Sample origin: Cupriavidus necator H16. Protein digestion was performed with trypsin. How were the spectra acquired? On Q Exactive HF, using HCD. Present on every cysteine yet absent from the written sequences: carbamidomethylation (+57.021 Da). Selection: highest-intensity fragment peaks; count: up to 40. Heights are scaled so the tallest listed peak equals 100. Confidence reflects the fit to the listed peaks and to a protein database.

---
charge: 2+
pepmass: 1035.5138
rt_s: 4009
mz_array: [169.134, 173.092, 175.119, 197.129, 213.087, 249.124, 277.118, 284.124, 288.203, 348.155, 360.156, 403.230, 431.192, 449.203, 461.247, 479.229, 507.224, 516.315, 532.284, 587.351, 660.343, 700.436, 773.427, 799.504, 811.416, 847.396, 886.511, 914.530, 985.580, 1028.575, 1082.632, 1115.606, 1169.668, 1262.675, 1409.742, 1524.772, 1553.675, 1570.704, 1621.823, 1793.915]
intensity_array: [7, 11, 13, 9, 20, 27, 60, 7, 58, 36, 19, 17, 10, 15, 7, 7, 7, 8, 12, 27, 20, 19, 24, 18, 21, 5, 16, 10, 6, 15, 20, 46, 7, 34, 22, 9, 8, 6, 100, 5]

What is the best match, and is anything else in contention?
FEATPDFFSNDVIALDLR (confidence 99%)

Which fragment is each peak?
m/z 1621.823: y14
m/z 277.118: b2
m/z 288.203: y2
m/z 1115.606: y10
m/z 348.155: b3
m/z 1262.675: y11
m/z 249.124: a2
m/z 587.351: y5
m/z 1409.742: y12
m/z 811.416: y14^2
m/z 213.087: internal-PD
m/z 700.436: y6
m/z 360.156: internal-PDF
m/z 799.504: y7
m/z 403.230: y3
m/z 1028.575: y9
m/z 449.203: b4
m/z 175.119: y1
m/z 173.092: internal-AT
m/z 431.192: b4-H2O
m/z 914.530: y8
m/z 1524.772: y13
m/z 516.315: y4
m/z 507.224: internal-PDFF
m/z 1793.915: y16

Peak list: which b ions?
b2, b3 and b4.